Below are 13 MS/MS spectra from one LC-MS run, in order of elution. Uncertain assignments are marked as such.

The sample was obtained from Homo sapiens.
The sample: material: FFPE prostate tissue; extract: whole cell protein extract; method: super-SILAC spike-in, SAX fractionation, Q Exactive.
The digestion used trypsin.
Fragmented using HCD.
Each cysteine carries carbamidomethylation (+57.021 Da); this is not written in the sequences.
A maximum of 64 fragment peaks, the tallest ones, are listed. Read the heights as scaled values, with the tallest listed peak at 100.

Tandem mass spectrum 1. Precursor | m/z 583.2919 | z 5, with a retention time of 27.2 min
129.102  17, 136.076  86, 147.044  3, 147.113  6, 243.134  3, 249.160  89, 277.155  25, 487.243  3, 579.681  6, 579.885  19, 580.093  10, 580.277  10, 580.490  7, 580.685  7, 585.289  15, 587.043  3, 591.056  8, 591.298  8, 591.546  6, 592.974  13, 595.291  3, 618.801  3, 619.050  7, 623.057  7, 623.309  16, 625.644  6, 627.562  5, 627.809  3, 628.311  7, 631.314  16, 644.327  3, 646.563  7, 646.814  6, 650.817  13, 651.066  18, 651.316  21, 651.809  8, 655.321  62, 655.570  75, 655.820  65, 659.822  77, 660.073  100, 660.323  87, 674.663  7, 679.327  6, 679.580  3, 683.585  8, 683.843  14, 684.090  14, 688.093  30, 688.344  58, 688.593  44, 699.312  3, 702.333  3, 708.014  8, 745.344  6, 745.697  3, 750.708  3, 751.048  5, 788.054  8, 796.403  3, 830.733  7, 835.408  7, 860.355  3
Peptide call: YLEEQKTEN(+0.98)GKDKEQKQTNTDKEK 55%; else YLEEQKTENGKDKEQKQTNTDKEK picked at isotope +1 25%; else YLEEQ(+0.98)KTENGKDKEQKQTNTDKEK 10%; else none of these 10%
Protein: Thyroid hormone receptor-associated protein 3 (THRAP3, Q9Y2W1) | Organism: Homo sapiens
Assigned peaks for the leading candidate: 129.10 is y1-H2O | 136.08 is imm Y | 147.11 is y1 | 249.16 is a2 | 277.16 is b2 | 579.68 is precursor-H2O^5 | 579.89 is precursor-NH3^5 | 592.97 is y15+++ | 631.31 is y16+++ | 708.01 is y18+++ | 750.71 is y19+++ | 751.05 is y19+++ isotope | 796.40 is y13++ | 835.41 is y7

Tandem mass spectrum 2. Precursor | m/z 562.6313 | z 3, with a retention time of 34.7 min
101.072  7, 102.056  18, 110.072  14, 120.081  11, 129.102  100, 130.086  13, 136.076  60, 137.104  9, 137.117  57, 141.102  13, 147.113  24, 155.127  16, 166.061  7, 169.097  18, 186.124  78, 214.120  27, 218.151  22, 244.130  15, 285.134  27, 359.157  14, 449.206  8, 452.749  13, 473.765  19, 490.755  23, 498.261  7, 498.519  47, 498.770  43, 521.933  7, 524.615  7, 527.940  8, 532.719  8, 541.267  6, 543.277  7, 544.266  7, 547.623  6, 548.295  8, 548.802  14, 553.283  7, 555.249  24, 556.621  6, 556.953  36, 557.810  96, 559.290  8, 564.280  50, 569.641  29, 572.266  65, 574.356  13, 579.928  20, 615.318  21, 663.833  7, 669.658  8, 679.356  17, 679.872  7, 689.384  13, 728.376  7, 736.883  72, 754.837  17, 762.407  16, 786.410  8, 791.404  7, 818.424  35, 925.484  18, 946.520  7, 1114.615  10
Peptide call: NVDKDPAKEDVEKAK 99%
Share of listed intensity explained: 56% | Protein: SWI/SNF-related matrix-associated actin-dependent regulator of chromatin subfamily A member 2 (SMARCA2, P51531) | Organism: Homo sapiens | Residues whose order the peaks leave open: D3-K4, P6-A7, V11-K13
Assigned peaks: 102.06 is imm E | 129.10 is y1-H2O | 130.09 is y1-NH3 | 141.10 is internal PA-CO | 147.11 is y1 | 169.10 is internal PA | 186.12 is a2 | 214.12 is b2 | 218.15 is y2 | 244.13 is internal DK | 359.16 is internal DKD | 473.77 is y8++ | 524.62 is y14+++ | 548.80 is y10-H2O++ | 555.25 is b5-NH3 | 556.62 is precursor-H2O+++ | 556.95 is precursor-NH3+++ | 557.81 is y10++ | 572.27 is b5 | 574.36 is y5 | 615.32 is y11++ | 689.38 is y6 | 728.38 is y13-NH3++ | 736.88 is y13++ | 786.41 is y14++ | 818.42 is y7 | 946.52 is y8 | 1114.62 is y10

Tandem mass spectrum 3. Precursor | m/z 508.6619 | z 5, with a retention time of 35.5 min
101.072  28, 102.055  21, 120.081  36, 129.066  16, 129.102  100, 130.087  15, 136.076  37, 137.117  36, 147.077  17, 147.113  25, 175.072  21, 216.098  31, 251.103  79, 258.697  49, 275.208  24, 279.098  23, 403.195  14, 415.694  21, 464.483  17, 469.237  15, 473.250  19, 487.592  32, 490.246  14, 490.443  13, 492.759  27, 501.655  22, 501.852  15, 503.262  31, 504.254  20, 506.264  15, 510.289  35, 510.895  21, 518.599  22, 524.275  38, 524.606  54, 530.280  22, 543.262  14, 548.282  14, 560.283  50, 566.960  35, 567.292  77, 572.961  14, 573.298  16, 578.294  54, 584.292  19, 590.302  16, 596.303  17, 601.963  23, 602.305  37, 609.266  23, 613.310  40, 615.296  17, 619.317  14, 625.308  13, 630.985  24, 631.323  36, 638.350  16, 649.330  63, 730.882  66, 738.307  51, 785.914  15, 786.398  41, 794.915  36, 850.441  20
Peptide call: KQFSSASSQQGQEEKEEDLKKK 90%
Share of listed intensity explained: 43% | Protein: Translation initiation factor eIF2B subunit gamma (EIF2B3, Q9NR50) | Organism: Homo sapiens | Residues whose order the peaks leave open: K1-S5, G11-Q12, E13-D18, L19-K20
Assigned peaks: 101.07 is imm Q | 102.06 is imm E | 120.08 is b2-H2O++ | 129.10 is y1-H2O | 130.09 is y1-NH3 | 147.11 is y1 | 258.70 is y4++ | 275.21 is y2 | 403.20 is b8-H2O++ | 473.25 is b4-H2O | 487.59 is y12+++ | 530.28 is y13+++ | 560.28 is b5-H2O | 572.96 is y14+++ | 573.30 is y14+++ isotope | 578.29 is b5 | 630.99 is y16+++ | 631.32 is b6-H2O | 638.35 is y10++ | 649.33 is b6 | 730.88 is y12++ | 785.91 is y13-H2O++ | 786.40 is y13-NH3++ | 794.92 is y13++

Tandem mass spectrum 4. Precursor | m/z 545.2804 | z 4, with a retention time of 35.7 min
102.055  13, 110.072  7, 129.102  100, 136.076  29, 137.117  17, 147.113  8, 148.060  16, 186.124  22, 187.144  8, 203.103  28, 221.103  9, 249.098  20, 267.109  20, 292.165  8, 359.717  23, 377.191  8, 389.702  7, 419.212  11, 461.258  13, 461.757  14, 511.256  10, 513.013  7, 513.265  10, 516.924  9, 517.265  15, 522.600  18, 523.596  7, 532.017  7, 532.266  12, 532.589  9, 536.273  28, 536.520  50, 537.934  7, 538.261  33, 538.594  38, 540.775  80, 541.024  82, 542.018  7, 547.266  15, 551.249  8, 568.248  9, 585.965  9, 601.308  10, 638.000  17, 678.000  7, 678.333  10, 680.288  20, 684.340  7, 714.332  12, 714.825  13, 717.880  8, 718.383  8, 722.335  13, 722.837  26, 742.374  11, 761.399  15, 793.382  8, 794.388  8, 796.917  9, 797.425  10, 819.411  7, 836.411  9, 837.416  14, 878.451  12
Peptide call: EHGVYASSKEEKDWKKEK 90%
Share of listed intensity explained: 47% | Protein: Pre-mRNA-splicing factor ATP-dependent RNA helicase PRP16 (DHX38, Q92620) | Organism: Homo sapiens | Residues whose order the peaks leave open: G3-V4, S8-D13, W14-E17
Assigned peaks: 102.06 is a1 | 110.07 is imm H | 129.10 is y1-H2O | 136.08 is imm Y | 147.11 is y1 | 249.10 is b2-H2O | 267.11 is b2 | 359.72 is y5++ | 513.01 is y17++++ | 513.27 is y17++++ isotope | 540.78 is precursor-H2O++++ | 541.02 is precursor-NH3++++ | 568.25 is b5-H2O | 585.97 is y14+++ | 601.31 is y9-H2O++ | 638.00 is y16+++ | 678.00 is b17+++ | 678.33 is b17+++ isotope | 717.88 is y11++ | 718.38 is y11++ isotope | 761.40 is y12++ | 796.92 is y13++ | 797.43 is y13++ isotope | 878.45 is y14++

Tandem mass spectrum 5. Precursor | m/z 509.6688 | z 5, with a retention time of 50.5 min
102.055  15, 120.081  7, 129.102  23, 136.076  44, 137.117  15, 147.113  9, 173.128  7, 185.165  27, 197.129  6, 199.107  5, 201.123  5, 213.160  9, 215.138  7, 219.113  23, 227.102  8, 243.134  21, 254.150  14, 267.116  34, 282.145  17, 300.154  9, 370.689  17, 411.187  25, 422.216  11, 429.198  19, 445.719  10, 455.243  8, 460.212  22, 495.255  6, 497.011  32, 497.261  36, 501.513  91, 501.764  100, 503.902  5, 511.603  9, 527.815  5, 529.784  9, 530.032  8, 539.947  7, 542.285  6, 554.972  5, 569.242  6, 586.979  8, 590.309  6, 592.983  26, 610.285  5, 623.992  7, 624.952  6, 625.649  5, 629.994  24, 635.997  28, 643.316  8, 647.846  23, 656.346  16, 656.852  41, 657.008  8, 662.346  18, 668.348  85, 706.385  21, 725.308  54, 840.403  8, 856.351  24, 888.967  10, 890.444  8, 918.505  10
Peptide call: EGLELPEDEEEKKKQEEKKTK 90%
Share of listed intensity explained: 23% | Residues whose order the peaks leave open: E1-L3, D8-T20
Assigned peaks: 102.06 is a1 | 129.10 is y1-H2O | 147.11 is y1 | 282.15 is b3-H2O | 300.15 is b3 | 411.19 is b4-H2O | 429.20 is b4 | 542.29 is b5 | 592.98 is y14+++ | 636.00 is y15+++ | 668.35 is y16+++ | 888.97 is y14++

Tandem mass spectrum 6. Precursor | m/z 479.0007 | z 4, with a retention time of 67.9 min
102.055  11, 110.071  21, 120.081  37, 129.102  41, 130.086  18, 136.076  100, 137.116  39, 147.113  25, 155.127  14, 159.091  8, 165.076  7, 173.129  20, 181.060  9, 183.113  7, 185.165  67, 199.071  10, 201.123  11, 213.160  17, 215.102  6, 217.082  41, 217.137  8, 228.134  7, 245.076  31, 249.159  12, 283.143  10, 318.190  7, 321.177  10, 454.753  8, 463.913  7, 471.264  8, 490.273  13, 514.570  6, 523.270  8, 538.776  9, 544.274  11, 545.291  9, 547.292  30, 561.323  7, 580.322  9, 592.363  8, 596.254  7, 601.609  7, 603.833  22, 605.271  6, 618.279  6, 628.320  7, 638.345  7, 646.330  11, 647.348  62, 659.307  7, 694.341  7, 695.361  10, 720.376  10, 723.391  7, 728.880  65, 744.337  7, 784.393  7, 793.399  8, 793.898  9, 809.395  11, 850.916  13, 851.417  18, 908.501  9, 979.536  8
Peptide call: LVDEYSLNAGKQRYEK 99%
Share of listed intensity explained: 66% | Protein: Hexokinase-1 (HK1, P19367) | Organism: Homo sapiens | Residues whose order the peaks leave open: L1-V2, G10-E15
Assigned peaks: 102.06 is imm E | 129.10 is y1-H2O | 130.09 is y1-NH3 | 136.08 is imm Y | 147.11 is y1 | 173.13 is internal SL-CO | 183.11 is internal SL-H2O | 185.17 is a2 | 201.12 is internal SL | 213.16 is b2 | 215.10 is internal VD | 217.08 is internal DE-CO | 228.13 is internal LN | 245.08 is internal DE | 454.75 is y7++ | 490.27 is y8++ | 538.78 is y9-NH3++ | 547.29 is y9++ | 603.83 is y10++ | 638.35 is y11-H2O++ | 647.35 is y11++ | 720.38 is y12-NH3++ | 728.88 is y12++ | 784.39 is y13-H2O++ | 793.40 is y13++ | 793.90 is y13++ isotope | 850.92 is y14++ | 851.42 is y14++ isotope | 908.50 is y7 | 979.54 is y8

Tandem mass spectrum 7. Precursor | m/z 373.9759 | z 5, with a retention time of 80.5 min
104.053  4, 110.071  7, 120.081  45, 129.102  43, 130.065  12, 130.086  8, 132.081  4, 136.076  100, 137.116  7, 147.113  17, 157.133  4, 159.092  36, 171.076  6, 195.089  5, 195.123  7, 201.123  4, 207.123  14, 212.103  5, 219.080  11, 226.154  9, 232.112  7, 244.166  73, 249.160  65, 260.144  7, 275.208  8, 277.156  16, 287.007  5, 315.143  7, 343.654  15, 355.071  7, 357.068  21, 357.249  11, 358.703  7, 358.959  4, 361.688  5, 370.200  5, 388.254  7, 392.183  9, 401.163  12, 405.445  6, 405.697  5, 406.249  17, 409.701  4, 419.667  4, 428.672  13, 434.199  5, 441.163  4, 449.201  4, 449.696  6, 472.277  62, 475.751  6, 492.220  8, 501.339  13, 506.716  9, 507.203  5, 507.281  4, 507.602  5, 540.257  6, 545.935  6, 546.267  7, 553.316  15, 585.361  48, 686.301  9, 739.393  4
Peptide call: N(+0.98)DGHYRGDPNWFMKK 80%; else NDGHYRGDPNWFMKK picked at isotope +1 10%; else NDGHYRGDPN(+0.98)WFMKK 5%
Protein: Transgelin (TAGLN, Q01995) | Organism: Homo sapiens
Assigned peaks for the leading candidate: 104.05 is imm M | 110.07 is imm H | 120.08 is imm F | 129.10 is y1-H2O | 130.09 is y1-NH3 | 136.08 is imm Y | 147.11 is y1 | 159.09 is imm W | 275.21 is y2 | 361.69 is y5-NH3++ | 370.20 is y5++ | 401.16 is b7++ | 406.25 is y3 | 475.75 is y7++ | 492.22 is internal YRGD | 507.20 is b9++ | 545.94 is y13+++ | 546.27 is y13+++ isotope | 553.32 is y4 | 739.39 is y5

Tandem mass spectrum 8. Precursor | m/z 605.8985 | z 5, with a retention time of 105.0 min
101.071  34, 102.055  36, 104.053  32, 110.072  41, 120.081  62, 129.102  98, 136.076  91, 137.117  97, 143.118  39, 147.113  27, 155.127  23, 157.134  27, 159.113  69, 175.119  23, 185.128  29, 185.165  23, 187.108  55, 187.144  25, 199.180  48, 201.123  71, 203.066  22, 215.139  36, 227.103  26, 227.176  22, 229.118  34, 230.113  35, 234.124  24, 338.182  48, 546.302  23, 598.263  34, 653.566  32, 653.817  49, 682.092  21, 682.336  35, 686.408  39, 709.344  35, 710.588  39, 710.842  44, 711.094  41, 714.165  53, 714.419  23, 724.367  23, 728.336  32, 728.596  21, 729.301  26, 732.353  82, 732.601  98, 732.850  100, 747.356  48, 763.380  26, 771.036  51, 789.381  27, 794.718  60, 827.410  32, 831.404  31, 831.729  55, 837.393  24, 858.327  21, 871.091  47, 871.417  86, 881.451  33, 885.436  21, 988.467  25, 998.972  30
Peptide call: VSDLTQAAN(+0.98)KNNDALRQAKQEMMEYR 30%; else VSDLTQAANKNNDALRQAKQEMMEYR picked at isotope +1 30%; else VSDLTQ(+0.98)AANKNNDALRQAKQEMMEYR 25%; else none of these 15%
Protein: Desmin (DES, P17661) | Organism: Homo sapiens
Assigned peaks for the leading candidate: 101.07 is imm Q | 102.06 is imm E | 104.05 is imm M | 136.08 is imm Y | 159.11 is a2 | 175.12 is y1 | 187.11 is b2 | 338.18 is y2 | 598.26 is y4 | 729.30 is y5 | 747.36 is y18+++ | 771.04 is y19+++ | 794.72 is y20+++ | 827.41 is y13++ | 837.39 is y21+++ | 871.09 is y22+++ | 998.97 is y16++

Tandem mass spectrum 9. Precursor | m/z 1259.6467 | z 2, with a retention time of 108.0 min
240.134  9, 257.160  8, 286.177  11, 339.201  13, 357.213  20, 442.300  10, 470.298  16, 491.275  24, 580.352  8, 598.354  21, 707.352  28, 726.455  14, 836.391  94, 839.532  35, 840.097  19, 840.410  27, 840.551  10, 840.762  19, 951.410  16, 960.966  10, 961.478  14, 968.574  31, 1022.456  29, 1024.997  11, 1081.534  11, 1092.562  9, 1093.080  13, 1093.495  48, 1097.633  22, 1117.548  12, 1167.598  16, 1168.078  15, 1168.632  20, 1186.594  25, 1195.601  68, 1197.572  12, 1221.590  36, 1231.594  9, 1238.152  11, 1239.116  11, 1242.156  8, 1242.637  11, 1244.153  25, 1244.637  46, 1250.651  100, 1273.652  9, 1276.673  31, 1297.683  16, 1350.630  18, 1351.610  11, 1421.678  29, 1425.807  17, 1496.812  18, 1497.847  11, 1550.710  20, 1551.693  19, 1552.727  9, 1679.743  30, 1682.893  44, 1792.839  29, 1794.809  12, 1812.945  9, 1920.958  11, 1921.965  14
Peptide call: LATALQKLEEAEKAADESERGMK 99%
Share of listed intensity explained: 66% | Residues whose order the peaks leave open: L1-A2, S18-E19, G21-M22
Assigned peaks: 257.16 is internal QK | 286.18 is b3 | 339.20 is b4-H2O | 357.21 is b4 | 442.30 is a5 | 470.30 is b5 | 491.28 is y4 | 580.35 is b6-H2O | 598.35 is b6 | 707.35 is y6 | 726.46 is b7 | 836.39 is y7 | 839.53 is b8 | 951.41 is y8 | 960.97 is y17++ | 968.57 is b9 | 1022.46 is y9 | 1025.00 is y18++ | 1081.53 is y19++ | 1092.56 is b20++ | 1093.50 is y10 | 1097.63 is b10 | 1167.60 is y21++ | 1186.59 is b22++ | 1221.59 is y11 | 1250.65 is precursor-H2O++ | 1297.68 is b12 | 1350.63 is y12 | 1421.68 is y13 | 1425.81 is b13 | 1496.81 is b14 | 1550.71 is y14 | 1679.74 is y15 | 1682.89 is b16 | 1792.84 is y16 | 1920.96 is y17 | 1921.97 is y17 isotope

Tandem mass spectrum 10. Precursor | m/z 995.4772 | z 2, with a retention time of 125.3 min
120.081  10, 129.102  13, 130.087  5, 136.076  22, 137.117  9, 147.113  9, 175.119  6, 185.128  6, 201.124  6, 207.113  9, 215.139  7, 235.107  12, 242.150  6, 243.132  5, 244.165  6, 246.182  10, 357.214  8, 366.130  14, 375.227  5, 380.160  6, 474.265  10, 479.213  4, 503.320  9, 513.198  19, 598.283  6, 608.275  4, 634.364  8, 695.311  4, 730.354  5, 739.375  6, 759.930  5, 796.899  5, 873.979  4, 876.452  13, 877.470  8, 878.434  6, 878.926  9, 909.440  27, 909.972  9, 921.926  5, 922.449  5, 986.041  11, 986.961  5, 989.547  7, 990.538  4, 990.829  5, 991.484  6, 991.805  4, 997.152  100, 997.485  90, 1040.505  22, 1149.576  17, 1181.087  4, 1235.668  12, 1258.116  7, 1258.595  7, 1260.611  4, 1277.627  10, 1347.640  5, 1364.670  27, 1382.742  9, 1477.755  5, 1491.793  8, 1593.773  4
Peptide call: FSYDLSQCINQMKEVK 99%
Share of listed intensity explained: 40% | Protein: Golgi membrane protein 1 (GOLM1, Q8NBJ4) | Organism: Homo sapiens | Residues whose order the peaks leave open: N10-Q11
Assigned peaks: 120.08 is imm F | 129.10 is y1-H2O | 130.09 is y1-NH3 | 136.08 is imm Y | 147.11 is y1 | 207.11 is a2 | 235.11 is b2 | 246.18 is y2 | 357.21 is y3-H2O | 366.13 is internal SYD | 375.23 is y3 | 380.16 is b3-H2O | 479.21 is internal SYDL | 503.32 is y4 | 513.20 is b4 | 608.28 is b5-H2O | 634.36 is y5 | 695.31 is b6-H2O | 739.38 is y12++ | 796.90 is y13++ | 876.45 is y7 | 878.43 is y14++ | 921.93 is y15++ | 986.96 is precursor-NH3++ | 989.55 is y8 | 1149.58 is y9 | 1260.61 is y10-NH3 | 1277.63 is y10 | 1347.64 is y11-NH3 | 1364.67 is y11 | 1477.76 is y12

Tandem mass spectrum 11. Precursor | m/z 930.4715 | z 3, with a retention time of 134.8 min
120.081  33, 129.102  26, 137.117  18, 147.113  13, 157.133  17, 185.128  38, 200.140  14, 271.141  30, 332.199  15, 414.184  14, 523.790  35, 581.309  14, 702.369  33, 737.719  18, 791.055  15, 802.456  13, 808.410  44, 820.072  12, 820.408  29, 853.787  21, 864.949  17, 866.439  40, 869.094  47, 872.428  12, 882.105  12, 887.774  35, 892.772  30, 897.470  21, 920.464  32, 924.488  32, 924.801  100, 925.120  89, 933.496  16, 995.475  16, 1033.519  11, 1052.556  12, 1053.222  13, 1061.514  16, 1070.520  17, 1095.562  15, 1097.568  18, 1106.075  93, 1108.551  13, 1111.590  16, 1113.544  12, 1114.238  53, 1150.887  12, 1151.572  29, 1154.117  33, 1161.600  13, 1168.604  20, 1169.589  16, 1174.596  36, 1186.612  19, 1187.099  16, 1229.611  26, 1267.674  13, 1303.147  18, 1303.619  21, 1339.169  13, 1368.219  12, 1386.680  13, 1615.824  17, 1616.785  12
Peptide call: IAFSCPQKELPDLEDLMKRENQK 99%
Share of listed intensity explained: 53% | Protein: Glyoxalase domain-containing protein 4 (GLOD4, Q9HC38) | Organism: Homo sapiens | Residues whose order the peaks leave open: S4-C5, P6-E9, P11-D12, L13-E14, K18-Q22
Assigned peaks: 120.08 is imm F | 129.10 is y1-H2O | 147.11 is y1 | 157.13 is a2 | 185.13 is b2 | 332.20 is b3 | 523.79 is y8++ | 581.31 is y9++ | 702.37 is y11++ | 802.46 is y6 | 808.41 is y13++ | 820.07 is y20+++ | 820.41 is y20+++ isotope | 864.95 is y14++ | 869.09 is y21+++ | 872.43 is b15++ | 892.77 is y22+++ | 920.46 is y15-H2O++ | 924.80 is precursor-NH3+++ | 933.50 is y7 | 1033.52 is a9 | 1061.51 is b9 | 1097.57 is y18-NH3++ | 1106.08 is y18++ | 1161.60 is y9 | 1174.60 is b10 | 1229.61 is y20++ | 1303.15 is y21++ | 1386.68 is b12 | 1615.82 is y13

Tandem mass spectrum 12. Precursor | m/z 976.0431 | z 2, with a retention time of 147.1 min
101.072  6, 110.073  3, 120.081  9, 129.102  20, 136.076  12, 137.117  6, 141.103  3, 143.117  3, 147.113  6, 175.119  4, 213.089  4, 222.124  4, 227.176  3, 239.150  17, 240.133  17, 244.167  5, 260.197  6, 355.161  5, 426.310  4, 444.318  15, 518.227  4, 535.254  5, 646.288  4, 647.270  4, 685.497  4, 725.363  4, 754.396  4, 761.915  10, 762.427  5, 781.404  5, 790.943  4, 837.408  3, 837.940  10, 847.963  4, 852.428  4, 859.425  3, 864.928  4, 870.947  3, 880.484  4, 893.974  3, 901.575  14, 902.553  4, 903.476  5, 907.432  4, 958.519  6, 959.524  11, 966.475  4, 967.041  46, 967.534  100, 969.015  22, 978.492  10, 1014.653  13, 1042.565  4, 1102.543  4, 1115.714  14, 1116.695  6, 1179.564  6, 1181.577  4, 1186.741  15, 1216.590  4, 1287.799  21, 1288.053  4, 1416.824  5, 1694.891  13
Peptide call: QKDYETATLSEIKALLK 99%
Share of listed intensity explained: 68% | Protein: Alpha-actinin-1 (ACTN1, P12814) | Organism: Homo sapiens | Residues whose order the peaks leave open: Q1-K2, D3-Y4, S10-E11, I12-K13, A14-L15
Assigned peaks: 101.07 is a1 | 129.10 is y1-H2O | 136.08 is imm Y | 147.11 is y1 | 227.18 is internal LL | 239.15 is b2-H2O | 240.13 is b2-NH3 | 260.20 is y2 | 355.16 is b3-NH3 | 426.31 is y4-H2O | 444.32 is y4 | 518.23 is b4-NH3 | 535.25 is b4 | 646.29 is b5-H2O | 647.27 is b5-NH3 | 685.50 is y6 | 754.40 is b13++ | 781.40 is b14-NH3++ | 837.94 is b15-NH3++ | 847.96 is y15++ | 893.97 is b16-H2O++ | 901.58 is y8 | 967.04 is precursor-H2O++ | 967.53 is precursor-NH3++ | 1014.65 is y9 | 1115.71 is y10 | 1186.74 is y11 | 1287.80 is y12 | 1416.82 is y13 | 1694.89 is y15

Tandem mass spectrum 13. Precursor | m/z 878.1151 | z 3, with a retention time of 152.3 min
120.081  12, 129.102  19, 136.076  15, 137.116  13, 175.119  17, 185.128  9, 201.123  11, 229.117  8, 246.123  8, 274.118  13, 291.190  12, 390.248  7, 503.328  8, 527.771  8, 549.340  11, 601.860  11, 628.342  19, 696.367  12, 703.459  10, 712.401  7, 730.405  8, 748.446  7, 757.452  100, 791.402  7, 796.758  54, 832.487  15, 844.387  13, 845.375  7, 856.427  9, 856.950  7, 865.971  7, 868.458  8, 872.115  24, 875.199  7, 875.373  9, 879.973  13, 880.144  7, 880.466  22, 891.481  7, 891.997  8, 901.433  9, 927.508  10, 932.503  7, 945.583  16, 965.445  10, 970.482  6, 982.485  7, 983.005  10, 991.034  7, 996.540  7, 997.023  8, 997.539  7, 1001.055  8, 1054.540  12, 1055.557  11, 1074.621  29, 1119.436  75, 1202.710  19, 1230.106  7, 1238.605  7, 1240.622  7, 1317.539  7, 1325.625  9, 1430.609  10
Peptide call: EDSRDLCQDPTIKELESIISKR 90%
Share of listed intensity explained: 51% | Protein: ADP-ribosyl cyclase/cyclic ADP-ribose hydrolase 1 (CD38, P28907) | Organism: Homo sapiens | Residues whose order the peaks leave open: E1-D2, S3-D9, P10-T11, S17-I18, S20-K21
Assigned peaks: 175.12 is y1 | 201.12 is internal SI | 229.12 is internal DL | 390.25 is y3 | 503.33 is y4 | 601.86 is y10++ | 703.46 is y6 | 748.45 is y13-H2O++ | 757.45 is y13++ | 796.76 is y20+++ | 832.49 is y7 | 844.39 is b14++ | 872.12 is precursor-H2O+++ | 945.58 is y8 | 965.45 is b16++ | 1074.62 is y9 | 1119.44 is b9 | 1202.71 is y10 | 1317.54 is b11 | 1430.61 is b12